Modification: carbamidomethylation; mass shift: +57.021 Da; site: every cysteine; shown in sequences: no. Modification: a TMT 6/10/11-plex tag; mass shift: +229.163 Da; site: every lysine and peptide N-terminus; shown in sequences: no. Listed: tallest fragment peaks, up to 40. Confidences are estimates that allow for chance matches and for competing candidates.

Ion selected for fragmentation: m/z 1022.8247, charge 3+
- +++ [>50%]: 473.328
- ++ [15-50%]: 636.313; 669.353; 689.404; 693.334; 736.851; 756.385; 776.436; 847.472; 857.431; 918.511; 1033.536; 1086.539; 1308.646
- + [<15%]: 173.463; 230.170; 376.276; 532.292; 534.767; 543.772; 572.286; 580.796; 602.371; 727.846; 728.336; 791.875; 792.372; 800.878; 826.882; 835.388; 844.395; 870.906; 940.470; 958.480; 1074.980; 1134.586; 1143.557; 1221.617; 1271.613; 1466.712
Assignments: y(1) 376.276, y(2) 473.328, y(3) 602.371, y(4) 689.404, y(5) 776.436, y(6) 847.472, y(7) 918.511, y(8) 1033.536, y(9) 1134.586, y(10) 1221.617, y(11) 1308.646, y(13) 1466.712, b(3) 532.292, b(4) 669.353, b(5) 756.385, b(6) 857.431, b(7) 958.480, b(8) 1086.539, b(8)²⁺ 543.772, b(9) 1143.557, b(9)²⁺ 572.286, b(10) 1271.613, b(10)²⁺ 636.313, b(11)²⁺ 693.334, b(12)²⁺ 736.851, b(13)²⁺ 800.878, b(14)²⁺ 844.395, b(19)²⁺ 1074.980, b(7)-H2O 940.470, b(8)-H2O²⁺ 534.767, b(12)-H2O²⁺ 727.846, b(12)-NH3²⁺ 728.336, b(13)-H2O²⁺ 791.875, b(13)-NH3²⁺ 792.372, b(14)-H2O²⁺ 835.388, b(15)-H2O²⁺ 870.906, whole tag 230.170
Assignment: SQSHSTTQGQNSQSASSTDAASSEPK (99%)
Precursor mass error: -0.5 ppm; Cleavages seen: 23 of 25; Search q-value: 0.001; Protein match: Uncharacterized protein (CTHT_0069540, G0SHC5); Residues: 169-194; Organism: Chaetomium thermophilum; Measured neutral mass: 3065.452 Da; Residues whose order the peaks leave open: S1-S3

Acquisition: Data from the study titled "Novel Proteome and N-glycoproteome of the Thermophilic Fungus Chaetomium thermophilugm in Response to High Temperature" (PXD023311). Organism: Thermochaetoides thermophila. Recorded for this sample: strain: CGMCC 3.17990; material: mycelium; medium: CCM medium; time: 3 days growth; temperature: 30, 50 and 55 °C mixed in one TMT set; fraction: 4. Peptides were produced with trypsin as the protease. Acquisition details: instrument Q Exactive Plus, fragmentation HCD.